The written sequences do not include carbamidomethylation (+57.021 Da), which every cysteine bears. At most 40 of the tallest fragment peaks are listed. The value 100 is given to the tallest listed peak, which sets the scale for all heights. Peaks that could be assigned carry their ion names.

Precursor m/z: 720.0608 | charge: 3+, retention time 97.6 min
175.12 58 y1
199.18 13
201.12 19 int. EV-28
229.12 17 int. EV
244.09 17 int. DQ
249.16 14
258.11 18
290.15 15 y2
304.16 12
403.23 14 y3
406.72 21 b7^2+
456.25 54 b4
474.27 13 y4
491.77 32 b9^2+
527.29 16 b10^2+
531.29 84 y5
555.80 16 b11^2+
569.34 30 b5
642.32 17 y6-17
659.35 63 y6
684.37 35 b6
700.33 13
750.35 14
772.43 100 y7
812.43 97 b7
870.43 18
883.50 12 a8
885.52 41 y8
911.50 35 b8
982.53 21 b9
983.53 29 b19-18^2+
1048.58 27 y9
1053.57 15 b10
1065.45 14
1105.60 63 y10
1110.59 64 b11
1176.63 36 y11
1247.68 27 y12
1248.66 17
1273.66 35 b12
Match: RAEVIDQVAAGYILQGALDR (firm, 99%)
PTMs: none | Formula: C94H156N28O30 | Calculated mass: 2157.1542 Da | Precursor error: +2.9 ppm | Explained intensity: 89% | Protein match: Putative pre-16S rRNA nuclease (Pden_0510, A1AZC8)

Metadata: The material is from Paracoccus denitrificans PD1222. Recorded for this sample: strain: PD1222; material: cells; time: mid-exponential phase; extract: SDS lysate, tryptic peptides (SP3). The proteins were cleaved with trypsin. The mass spectrometer used for acquisition was Q Exactive.